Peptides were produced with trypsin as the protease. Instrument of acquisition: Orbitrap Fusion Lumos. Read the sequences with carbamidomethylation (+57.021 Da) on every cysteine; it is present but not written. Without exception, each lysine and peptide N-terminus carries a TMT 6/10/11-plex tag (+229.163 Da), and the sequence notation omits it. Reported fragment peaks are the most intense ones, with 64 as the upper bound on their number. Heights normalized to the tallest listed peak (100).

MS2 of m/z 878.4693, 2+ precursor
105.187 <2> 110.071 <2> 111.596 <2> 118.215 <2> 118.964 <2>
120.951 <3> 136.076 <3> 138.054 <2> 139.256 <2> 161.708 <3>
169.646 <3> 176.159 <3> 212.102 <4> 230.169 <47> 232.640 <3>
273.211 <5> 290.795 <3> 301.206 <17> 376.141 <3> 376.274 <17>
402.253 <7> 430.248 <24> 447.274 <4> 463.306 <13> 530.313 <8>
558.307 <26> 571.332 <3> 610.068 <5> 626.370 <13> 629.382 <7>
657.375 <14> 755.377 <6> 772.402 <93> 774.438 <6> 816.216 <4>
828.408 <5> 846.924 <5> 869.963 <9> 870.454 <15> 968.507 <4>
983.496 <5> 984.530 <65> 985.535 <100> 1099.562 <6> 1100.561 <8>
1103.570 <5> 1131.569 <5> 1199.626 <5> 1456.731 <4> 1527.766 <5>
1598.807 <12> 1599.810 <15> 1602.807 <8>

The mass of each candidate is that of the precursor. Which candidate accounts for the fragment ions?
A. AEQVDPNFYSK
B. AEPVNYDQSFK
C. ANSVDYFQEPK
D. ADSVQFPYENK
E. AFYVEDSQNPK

Candidate A, AEQVDPNFYSK. b and y ions matched to peaks: 11 for A, 4 for B, 2 for C, 2 for D and 2 for E.

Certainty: 99%
Matched peaks:
- y1, 376.27
- y2, 463.31
- y3, 626.37
- y6, 984.53
- y7, 1099.56
- b1, 301.21
- b2, 430.25
- b3, 558.31
- b4, 657.38
- b5, 772.40
- b7, 983.50
- y5-NH3, 870.45
- b5-NH3, 755.38
- a1, 273.21
- a2, 402.25
- a3, 530.31
- a4, 629.38
- internal-PN, 212.10
- imm Y, 136.08
- intact tag, 230.17
- y7 M+1, 1100.56